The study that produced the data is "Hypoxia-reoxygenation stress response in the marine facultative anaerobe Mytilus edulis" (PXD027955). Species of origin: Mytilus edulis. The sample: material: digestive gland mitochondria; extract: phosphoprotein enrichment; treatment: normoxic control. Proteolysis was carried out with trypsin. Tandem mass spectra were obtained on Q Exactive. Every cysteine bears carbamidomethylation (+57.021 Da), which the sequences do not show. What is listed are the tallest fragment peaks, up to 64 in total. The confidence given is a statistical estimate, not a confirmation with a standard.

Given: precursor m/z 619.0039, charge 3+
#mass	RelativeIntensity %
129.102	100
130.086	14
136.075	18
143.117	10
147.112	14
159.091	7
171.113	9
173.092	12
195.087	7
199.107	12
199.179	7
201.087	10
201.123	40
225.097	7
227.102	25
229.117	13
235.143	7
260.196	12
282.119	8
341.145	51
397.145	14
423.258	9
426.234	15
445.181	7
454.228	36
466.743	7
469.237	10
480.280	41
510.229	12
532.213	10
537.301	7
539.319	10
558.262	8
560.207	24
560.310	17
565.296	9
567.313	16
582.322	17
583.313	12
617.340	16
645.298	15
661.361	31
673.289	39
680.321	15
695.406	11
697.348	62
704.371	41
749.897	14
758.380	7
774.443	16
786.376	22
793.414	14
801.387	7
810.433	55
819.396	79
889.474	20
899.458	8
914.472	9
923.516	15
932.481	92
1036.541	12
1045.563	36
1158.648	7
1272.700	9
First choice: DLKPENLLIDSHGYLK
Confidence in the match: 99%
Other contenders: none close
Modifications: none; Calculated mass: 1853.9887 Da; Cleavages seen: 13 of 15; Measured neutral mass: 1853.990 Da; Stretches of unproven order: D1-L2, P4-E5
Marked peaks: 147.112 [y1], 260.196 [y2], 423.258 [y3], 480.280 [y4], 617.340 [y5], 704.371 [y6], 819.396 [y7], 932.481 [y8], 466.743 [y8^2], 1045.563 [y9], 1158.648 [y10], 1272.700 [y11], 749.897 [y13^2], 229.117 [b2], 697.348 [b6], 810.433 [b7], 923.516 [b8], 129.102 [y1-H2O], 130.086 [y1-NH3], 801.387 [y7-H2O], 914.472 [y8-H2O], 565.296 [b5-H2O], 680.321 [b6-NH3], 793.414 [b7-NH3], 567.313 [b10-H2O^2], 201.123 [a2], 195.087 [internal HG], 199.107 [internal PE-CO], 225.097 [internal SH], 227.102 [internal PE], 282.119 [internal SHG], 341.145 [internal PEN], 397.145 [internal DSHG], 445.181 [internal SHGY], 454.228 [internal PENL], 469.237 [internal KPEN], 136.075 [Y immonium]